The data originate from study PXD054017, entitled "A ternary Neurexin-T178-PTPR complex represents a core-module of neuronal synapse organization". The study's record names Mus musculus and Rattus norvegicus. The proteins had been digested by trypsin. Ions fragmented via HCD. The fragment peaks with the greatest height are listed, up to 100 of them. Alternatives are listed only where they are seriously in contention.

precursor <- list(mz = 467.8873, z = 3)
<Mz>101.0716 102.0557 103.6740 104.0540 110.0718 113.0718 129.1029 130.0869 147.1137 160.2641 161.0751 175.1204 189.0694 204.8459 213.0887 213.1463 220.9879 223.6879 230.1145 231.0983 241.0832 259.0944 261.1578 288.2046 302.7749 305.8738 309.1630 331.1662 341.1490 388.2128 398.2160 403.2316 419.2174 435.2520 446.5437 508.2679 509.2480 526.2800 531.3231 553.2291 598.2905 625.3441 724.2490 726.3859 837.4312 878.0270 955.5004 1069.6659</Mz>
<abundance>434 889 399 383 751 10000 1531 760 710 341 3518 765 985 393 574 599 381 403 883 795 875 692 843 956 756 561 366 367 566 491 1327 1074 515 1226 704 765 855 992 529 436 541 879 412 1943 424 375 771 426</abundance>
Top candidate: GMEETQTVQHNK (99%)
Formula: C56H92N18O22S | Calculated mass: 1400.6354 Da | Precursor error: +3.3 ppm | Share of listed intensity explained: 43% | Backbone bonds with an ion: 8 of 11 | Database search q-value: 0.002 | Protein: VPS37B subunit of ESCRT-I (Vps37b, D3ZU64) | Measured neutral mass: 1400.640 Da
Labelled peaks: 147.1137 = y1; 261.1578 = y2; 398.2160 = y3; 526.2800 = y4; 625.3441 = y5; 726.3859 = y6; 955.5004 = y8; 189.0694 = b2; 129.1029 = y1-H2O; 130.0869 = y1-NH3; 508.2679 = y4-H2O; 509.2480 = y4-NH3; 837.4312 = y7-NH3; 419.2174 = y7-NH3^2; 598.2905 = y10-H2O^2; 161.0751 = a2; 101.0716 = imm Q; 102.0557 = imm E; 104.0540 = imm M; 110.0718 = imm H